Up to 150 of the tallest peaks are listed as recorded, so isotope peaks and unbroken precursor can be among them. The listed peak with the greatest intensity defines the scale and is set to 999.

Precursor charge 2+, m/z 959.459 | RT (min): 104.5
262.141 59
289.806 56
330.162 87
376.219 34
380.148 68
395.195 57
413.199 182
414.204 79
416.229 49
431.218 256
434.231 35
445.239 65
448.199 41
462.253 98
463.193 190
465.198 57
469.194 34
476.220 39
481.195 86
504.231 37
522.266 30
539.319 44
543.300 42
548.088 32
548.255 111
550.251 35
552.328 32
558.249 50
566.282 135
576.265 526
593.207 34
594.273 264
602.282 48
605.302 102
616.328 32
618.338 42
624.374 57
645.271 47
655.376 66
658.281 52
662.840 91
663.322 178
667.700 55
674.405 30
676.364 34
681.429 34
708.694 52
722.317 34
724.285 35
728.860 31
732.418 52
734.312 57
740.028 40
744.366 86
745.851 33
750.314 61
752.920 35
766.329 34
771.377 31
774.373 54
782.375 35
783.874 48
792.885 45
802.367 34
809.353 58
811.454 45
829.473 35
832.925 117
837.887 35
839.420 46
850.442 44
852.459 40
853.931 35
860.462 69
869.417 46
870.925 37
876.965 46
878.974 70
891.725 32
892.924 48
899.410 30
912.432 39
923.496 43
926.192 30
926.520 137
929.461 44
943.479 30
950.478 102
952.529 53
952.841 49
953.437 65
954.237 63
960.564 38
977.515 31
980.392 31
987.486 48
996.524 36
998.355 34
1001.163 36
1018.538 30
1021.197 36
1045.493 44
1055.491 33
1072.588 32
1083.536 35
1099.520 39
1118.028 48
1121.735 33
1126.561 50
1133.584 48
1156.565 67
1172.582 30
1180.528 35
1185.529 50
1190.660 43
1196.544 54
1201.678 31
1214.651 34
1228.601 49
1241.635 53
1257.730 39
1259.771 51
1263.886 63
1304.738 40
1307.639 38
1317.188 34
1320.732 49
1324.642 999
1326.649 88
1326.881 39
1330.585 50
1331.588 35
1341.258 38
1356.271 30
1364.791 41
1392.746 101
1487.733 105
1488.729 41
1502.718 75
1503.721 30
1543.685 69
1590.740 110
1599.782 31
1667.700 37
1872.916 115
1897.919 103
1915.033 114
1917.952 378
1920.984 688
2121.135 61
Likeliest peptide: TDITYPAGFM[+31.9898]DVISIDK - good, 85%; else none of these - speculative, 15%
Modifications: dioxidation on M10 | Molecular formula: C85H132N18O30S | Calculated monoisotopic mass: 1916.9077 Da | Intensity explained: 30% | Bond coverage: 9 of 16 | Measured neutral mass: 1916.903 Da | Order not fixed by the main ion series: T1-I3, P6-A7, F9-D11, V12-I13, D16-K17
Assigned peaks:
m/z 262.141: y2
m/z 330.162: b3
m/z 413.199: b4-H2O
m/z 414.204: b4-H2O iso1
m/z 431.218: b4
m/z 462.253: y4
m/z 566.282: a5
m/z 576.265: b5-H2O
m/z 594.273: b5
m/z 605.302: y11-H2O 2+
m/z 674.405: y6
m/z 744.366: y13 2+
m/z 1099.520: y9
m/z 1156.565: y10
m/z 1307.639: y12-NH3
m/z 1324.642: y12
m/z 1487.733: y13
m/z 1488.729: y13 iso1
m/z 1543.685: b14

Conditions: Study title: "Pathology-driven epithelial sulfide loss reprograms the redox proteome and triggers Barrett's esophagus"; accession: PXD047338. The analysed material came from Homo sapiens. Sample details: material: esophageal biopsy. Protein digestion was performed with trypsin. Which instrument? timsTOF Pro 2.